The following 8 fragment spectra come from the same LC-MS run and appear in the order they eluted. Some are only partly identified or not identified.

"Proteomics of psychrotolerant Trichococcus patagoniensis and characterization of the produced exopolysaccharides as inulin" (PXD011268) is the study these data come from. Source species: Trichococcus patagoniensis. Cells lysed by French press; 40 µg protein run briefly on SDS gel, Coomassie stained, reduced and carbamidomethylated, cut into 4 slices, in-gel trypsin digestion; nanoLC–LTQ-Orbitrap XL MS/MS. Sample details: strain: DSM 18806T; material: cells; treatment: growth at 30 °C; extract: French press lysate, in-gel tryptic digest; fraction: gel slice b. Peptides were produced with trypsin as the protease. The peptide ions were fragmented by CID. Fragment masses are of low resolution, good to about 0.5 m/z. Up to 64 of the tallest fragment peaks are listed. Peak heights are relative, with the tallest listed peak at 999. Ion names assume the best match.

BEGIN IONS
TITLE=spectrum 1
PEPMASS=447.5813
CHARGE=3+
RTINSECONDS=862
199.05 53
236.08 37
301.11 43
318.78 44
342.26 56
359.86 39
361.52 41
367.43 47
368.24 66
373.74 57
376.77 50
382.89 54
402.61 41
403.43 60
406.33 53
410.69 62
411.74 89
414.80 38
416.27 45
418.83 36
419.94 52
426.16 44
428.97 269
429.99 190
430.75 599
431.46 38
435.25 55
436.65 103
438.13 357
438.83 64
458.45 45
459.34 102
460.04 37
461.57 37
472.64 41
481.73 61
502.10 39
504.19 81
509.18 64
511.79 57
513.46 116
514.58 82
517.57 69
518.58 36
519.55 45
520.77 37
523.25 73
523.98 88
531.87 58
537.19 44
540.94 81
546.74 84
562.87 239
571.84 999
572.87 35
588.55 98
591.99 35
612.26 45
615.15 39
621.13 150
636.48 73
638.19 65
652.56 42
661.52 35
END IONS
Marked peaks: -
Interpretation: unknown

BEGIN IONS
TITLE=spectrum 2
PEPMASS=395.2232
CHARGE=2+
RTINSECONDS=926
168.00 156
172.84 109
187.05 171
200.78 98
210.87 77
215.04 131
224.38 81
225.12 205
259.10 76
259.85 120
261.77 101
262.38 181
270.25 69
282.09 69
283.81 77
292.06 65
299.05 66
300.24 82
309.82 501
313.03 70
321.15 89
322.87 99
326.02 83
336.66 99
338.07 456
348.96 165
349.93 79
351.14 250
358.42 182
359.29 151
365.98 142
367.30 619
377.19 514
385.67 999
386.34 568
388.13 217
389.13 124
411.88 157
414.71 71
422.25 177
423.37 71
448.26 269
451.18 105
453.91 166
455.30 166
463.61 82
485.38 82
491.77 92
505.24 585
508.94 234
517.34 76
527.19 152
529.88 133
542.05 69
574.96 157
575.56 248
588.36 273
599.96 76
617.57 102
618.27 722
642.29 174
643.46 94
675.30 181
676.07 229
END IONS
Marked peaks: -
Interpretation: unidentified

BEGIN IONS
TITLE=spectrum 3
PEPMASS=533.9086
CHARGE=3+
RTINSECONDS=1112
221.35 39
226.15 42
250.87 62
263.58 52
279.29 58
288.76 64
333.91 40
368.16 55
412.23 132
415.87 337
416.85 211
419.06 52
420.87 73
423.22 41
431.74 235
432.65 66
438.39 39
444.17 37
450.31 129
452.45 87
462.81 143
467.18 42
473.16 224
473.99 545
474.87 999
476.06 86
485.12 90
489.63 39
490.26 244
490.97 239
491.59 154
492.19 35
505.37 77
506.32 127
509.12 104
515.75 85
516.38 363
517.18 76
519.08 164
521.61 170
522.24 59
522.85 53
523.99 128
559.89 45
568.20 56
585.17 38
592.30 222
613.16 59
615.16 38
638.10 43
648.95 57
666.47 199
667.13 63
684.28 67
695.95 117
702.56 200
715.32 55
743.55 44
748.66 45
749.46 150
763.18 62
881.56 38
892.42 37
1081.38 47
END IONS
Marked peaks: -
Interpretation: unknown

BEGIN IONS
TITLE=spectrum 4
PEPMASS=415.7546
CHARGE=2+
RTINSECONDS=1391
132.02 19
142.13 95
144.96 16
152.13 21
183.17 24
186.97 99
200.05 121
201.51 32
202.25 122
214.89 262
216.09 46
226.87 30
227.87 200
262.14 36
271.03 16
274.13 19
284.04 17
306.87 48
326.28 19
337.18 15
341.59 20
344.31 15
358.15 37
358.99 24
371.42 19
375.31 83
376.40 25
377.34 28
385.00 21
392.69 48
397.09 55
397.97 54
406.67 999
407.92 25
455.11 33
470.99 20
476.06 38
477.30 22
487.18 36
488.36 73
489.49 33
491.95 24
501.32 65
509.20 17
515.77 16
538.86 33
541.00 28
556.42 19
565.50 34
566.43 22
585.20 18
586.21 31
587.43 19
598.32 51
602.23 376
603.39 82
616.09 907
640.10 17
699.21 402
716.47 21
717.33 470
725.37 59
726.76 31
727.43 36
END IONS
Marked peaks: y5 = 487.18 | y6 = 616.09 | y7 = 717.33 | b2 = 214.89 | b6 = 586.21 | b7 = 699.21 | b4-NH3 = 455.11 | a2 = 186.97 | prec-H2O^2+ = 406.67
Interpretation: ITEKGGLL
Match confidence: fairly confident
Elemental formula: C37H67N9O12
Cleavages seen: 5 of 7
From protein: Oligopeptide transport system ATP-binding protein (C8U37_10837, A0A2T5IKZ8)
Taxon: Trichococcus patagoniensis

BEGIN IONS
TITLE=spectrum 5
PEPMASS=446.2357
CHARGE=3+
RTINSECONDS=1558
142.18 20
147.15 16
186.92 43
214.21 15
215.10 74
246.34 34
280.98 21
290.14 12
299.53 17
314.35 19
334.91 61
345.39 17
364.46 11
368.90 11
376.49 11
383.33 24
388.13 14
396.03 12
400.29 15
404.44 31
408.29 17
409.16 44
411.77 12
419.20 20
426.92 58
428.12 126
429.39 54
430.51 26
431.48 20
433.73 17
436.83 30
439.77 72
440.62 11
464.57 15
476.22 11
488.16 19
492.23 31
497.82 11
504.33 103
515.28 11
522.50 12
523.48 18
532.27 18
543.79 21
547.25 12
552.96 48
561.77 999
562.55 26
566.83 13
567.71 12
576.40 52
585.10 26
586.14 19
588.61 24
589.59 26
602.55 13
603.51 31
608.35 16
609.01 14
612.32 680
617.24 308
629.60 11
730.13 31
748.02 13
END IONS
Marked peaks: y3 = 409.16 | y6^2+ = 383.33 | y7^2+ = 439.77 | y8^2+ = 504.33 | y9^2+ = 561.77 | y10^2+ = 612.32 | b2 = 215.10
Interpretation: ITDELRAEFSR
Match confidence: confident
Elemental formula: C57H93N17O20
Cleavages seen: 6 of 10
From protein: Catabolite control protein A (C8U37_109115, A0A2T5IKK2)
Taxon: Trichococcus patagoniensis

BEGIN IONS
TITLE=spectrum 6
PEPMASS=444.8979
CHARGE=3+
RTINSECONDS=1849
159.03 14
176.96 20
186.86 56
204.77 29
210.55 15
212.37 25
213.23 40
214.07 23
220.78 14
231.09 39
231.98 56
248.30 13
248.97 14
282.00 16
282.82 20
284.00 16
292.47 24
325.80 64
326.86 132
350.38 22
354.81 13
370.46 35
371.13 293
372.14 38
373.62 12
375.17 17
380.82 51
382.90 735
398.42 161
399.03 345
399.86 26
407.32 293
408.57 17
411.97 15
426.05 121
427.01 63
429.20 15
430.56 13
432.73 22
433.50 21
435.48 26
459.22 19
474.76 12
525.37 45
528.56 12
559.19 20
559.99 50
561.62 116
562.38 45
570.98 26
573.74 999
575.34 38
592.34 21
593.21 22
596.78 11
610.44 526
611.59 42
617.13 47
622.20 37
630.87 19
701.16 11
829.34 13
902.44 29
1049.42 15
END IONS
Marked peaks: y8 = 902.44 | y9^2+ = 525.37 | y10^2+ = 573.74 | y10^3+ = 382.90
Interpretation: VSPFGGSIEFHR
Match confidence: leaning

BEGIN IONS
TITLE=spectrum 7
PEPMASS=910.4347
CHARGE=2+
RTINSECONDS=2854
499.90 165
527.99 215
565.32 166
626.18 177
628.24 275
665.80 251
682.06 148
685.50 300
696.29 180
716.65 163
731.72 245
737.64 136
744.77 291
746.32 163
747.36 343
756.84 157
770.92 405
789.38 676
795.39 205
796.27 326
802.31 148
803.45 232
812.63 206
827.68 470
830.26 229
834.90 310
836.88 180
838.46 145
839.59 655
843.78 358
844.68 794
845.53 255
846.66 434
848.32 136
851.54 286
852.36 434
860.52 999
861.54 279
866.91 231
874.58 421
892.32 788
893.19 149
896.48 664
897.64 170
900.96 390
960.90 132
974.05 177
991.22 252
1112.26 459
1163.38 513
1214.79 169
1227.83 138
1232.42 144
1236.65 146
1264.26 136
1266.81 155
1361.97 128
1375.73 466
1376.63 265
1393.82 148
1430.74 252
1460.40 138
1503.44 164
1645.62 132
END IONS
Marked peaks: -
Interpretation: unidentified

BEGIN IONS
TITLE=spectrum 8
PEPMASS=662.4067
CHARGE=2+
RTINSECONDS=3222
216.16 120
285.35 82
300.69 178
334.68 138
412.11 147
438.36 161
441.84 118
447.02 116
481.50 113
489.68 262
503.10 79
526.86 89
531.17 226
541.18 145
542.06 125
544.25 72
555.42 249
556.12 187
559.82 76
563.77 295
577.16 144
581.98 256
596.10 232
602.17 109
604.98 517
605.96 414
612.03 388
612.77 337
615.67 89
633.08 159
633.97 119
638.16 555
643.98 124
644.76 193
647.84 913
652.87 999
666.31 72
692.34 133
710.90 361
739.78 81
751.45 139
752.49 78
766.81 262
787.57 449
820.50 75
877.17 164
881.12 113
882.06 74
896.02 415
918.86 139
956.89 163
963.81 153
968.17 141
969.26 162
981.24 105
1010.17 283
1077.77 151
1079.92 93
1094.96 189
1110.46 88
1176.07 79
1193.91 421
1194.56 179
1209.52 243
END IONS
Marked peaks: -
Interpretation: none found